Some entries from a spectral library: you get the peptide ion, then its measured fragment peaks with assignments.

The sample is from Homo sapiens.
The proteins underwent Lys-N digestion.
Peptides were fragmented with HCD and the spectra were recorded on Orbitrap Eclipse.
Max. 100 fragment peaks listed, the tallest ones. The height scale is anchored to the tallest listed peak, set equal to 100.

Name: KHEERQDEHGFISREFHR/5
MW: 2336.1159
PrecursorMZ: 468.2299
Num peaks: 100
120.081 9 Imm-F
129.102 28
136.076 2
175.118 17 y1
177.102 3
229.039 3
231.124 4
239.114 4 HE-28 internal
249.098 3 HE-18 internal
249.135 4 b2-17
267.108 5 HE internal
331.209 3
382.508 3
387.851 6
391.508 2
397.186 2 b9^3+
398.171 11
398.678 4
407.702 2 y6-17^2+
416.216 7 y6^2+
429.223 8 y10^3+
442.612 7 y17^5+
442.812 10 y17^5+ isotope
443.010 4 y17^5+ 2nd isotope
443.216 3
448.695 3
453.704 5 b7-17^2+
454.221 2
458.017 3
458.217 2
459.242 3 y3
460.556 4
461.420 9
461.622 6
461.823 5
462.219 7 b7^2+
462.687 6
462.936 3
463.197 2
464.246 3 y7-17^2+
464.822 17 precursor-17^5+
465.023 28 precursor-17^5+ isotope
465.222 17 b11^3+
465.423 6
466.232 11
472.235 7 y11^3+
472.578 6
472.754 15 y7^2+
472.904 3
486.488 6
486.733 6
504.234 2
514.245 3
514.496 4
517.226 5
518.224 7 b8-17^2+
518.741 8
518.997 9
526.742 6 b8^2+
529.239 3 ERQD internal
531.225 2
538.004 4
538.257 5
542.012 2
542.769 3
544.502 2
544.758 2
546.290 14 y8^2+
547.591 2
548.513 4
548.757 14
549.007 17
553.012 73
553.261 100 y13^3+
559.733 4
566.288 4 y9-17^2+
574.801 46 y9^2+
588.290 3 y4
619.273 2
624.288 3
633.279 3
642.642 3
643.329 8 y10^2+
648.316 7 y15^3+
658.274 7
669.977 2
670.311 4
679.315 4
685.317 3
685.656 5
691.328 14 y16^3+
697.333 2
707.854 3 y11^2+
708.353 4 y11^2+ isotope
787.325 3
795.332 8
814.394 3 y6-17
924.379 4
949.932 3
974.486 3
ID confidence: high, 99%

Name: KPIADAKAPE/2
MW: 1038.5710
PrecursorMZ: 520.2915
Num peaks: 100
129.102 62
141.102 3
149.045 3
167.056 4
169.097 4
175.119 4
183.149 13
200.139 3
208.144 2 b2-18
211.144 5
226.153 7 b2
229.022 4
237.135 2
240.134 5
245.079 2
245.113 100 y2
245.145 2
281.051 3
282.054 3
282.182 4 PIA internal
284.134 11
299.061 9
316.149 11 y3
321.229 6 b3-18
339.239 6 b3
345.977 2
374.194 4
386.202 7 ADAK internal
389.235 2 b8-18^2+
397.205 7 PIAD internal
410.279 3 b4
416.038 5
439.231 5
440.249 2
446.762 3 b9^2+
456.245 13 y9^2+
457.240 13
468.245 7 PIADA internal
487.895 2
492.226 2
492.554 2
493.900 2
494.228 3
497.897 6
498.230 5
498.560 4
499.288 3
499.624 2
499.910 4
500.235 2
502.279 4
502.561 2
503.236 2
503.902 11
504.235 8
504.568 4
506.821 6
507.908 3
508.236 4
508.569 4
509.906 17
510.238 9
510.572 3
511.287 8 precursor-18^2+
513.906 15
514.231 8
514.569 3
515.281 6 y5
525.301 9 b5
552.316 2
560.974 6
561.308 7
561.649 2
570.324 11
582.308 4
582.641 3
596.338 19 b6
598.311 2
603.322 3
613.367 4
619.326 2
625.325 3
630.336 13
630.846 3
643.327 6
649.370 12
651.840 14
666.008 3
666.343 3
667.375 25
701.342 12 y7
707.425 3
724.433 11 b7
760.423 2
767.483 3
777.460 21 b8-18
795.471 26 b8
814.435 6 y8
911.474 13 y9
912.494 3
ID confidence: high, 99%

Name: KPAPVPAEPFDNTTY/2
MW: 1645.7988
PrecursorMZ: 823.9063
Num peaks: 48
129.102 42
136.076 13 Imm-Y
141.102 11
182.080 14 y1
185.091 7
226.155 10 b2
229.030 23
279.181 8 b3-18
283.130 23 y2
297.192 11 b3
298.140 12 PAE internal
348.158 7
360.157 12 PFD internal
365.215 7
439.737 6
444.252 10 b9^2+
461.985 7
474.198 12 PFDN internal
492.209 6
493.312 34 b5
557.233 9
620.576 7
657.286 8 PAEPFD internal
661.400 9 b7
673.839 16 b13-18^2+
678.305 7
682.847 11 b13^2+
724.359 11 b14-18^2+
738.354 7
742.343 56
771.355 7
774.341 100
778.137 8
782.642 7
790.441 67 b8
791.893 10
809.887 19
878.414 8
1034.571 29 b10
1038.445 8
1109.494 15
1149.597 26 b11
1192.525 11
1256.541 8
1263.641 19 b12
1264.614 8
1355.604 19
1364.681 13 b13
ID confidence: high, 99%